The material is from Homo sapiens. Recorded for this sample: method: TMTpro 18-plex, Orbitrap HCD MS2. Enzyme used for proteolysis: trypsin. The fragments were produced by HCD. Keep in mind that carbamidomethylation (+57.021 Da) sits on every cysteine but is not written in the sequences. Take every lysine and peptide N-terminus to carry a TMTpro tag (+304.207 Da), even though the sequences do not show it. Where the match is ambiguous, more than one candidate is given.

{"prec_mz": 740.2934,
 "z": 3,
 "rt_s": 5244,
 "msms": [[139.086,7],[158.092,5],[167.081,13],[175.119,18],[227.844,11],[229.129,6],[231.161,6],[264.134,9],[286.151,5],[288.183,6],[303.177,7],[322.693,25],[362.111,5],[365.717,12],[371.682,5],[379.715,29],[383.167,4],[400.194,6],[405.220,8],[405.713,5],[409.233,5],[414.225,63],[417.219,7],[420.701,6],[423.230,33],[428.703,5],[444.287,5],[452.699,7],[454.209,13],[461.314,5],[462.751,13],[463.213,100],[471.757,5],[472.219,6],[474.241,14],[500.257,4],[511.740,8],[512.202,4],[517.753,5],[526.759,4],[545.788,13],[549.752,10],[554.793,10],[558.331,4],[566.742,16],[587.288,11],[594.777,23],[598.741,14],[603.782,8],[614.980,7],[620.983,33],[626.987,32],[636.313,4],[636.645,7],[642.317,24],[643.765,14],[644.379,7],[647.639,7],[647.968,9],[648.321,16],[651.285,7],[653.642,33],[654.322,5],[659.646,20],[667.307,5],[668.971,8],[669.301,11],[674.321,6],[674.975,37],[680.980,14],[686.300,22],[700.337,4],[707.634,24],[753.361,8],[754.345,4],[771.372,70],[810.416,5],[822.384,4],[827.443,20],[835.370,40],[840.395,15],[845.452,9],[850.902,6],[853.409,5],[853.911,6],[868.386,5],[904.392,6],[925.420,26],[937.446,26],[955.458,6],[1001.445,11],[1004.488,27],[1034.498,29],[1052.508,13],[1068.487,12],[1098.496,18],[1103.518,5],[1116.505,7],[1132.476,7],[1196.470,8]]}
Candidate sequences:
#1 RNS(ph)NS(ph)PPS(ph)PSSM(ox)NQR | 0.99
Mods: phosphorylation on S3, phosphorylation on S5, phosphorylation on S8 and oxidation on M12
Monoisotopic mass: 2217.8601 Da
Error: -0.8 ppm
Matched intensity: 41%
Matched peaks:
- b5-H3PO4++, 463.213
- y7-CH4SO, 771.372
- y7, 835.370
- b4-H3PO4++, 379.715
- b5-H3PO4, 925.420
- b3-H3PO4++, 322.693
- parent-H3PO4+++, 707.634
- y1, 175.119
- y10-H3PO4, 1098.496
- y10-CH4SO++, 566.742
- b8-H3PO4++, 643.765
- y10++, 598.741
- y9-H3PO4, 1001.445
- y5-CH4SO, 587.288
- y10-H3PO4++, 549.752
- y10, 1196.470
- b6-H3PO4++, 511.740
- y10-CH4SO, 1132.476
- b3-H3PO4, 644.379
- y3, 417.219
- y5, 651.285
- y8-H3PO4++, 452.699
- y2, 303.177
- b1++, 231.161
- y6-CH4SO, 674.321
- b2++, 288.183
- y3-NH3, 400.194
- y8-H3PO4, 904.392
- b1, 461.314
- S(ph)PP internal, 362.111
- b3++, 371.682
- b4++, 428.703
- y2-NH3, 286.151
- y1-NH3, 158.092
- y4-CH4SO, 500.257
- b2-NH3, 558.331
- b5++, 512.202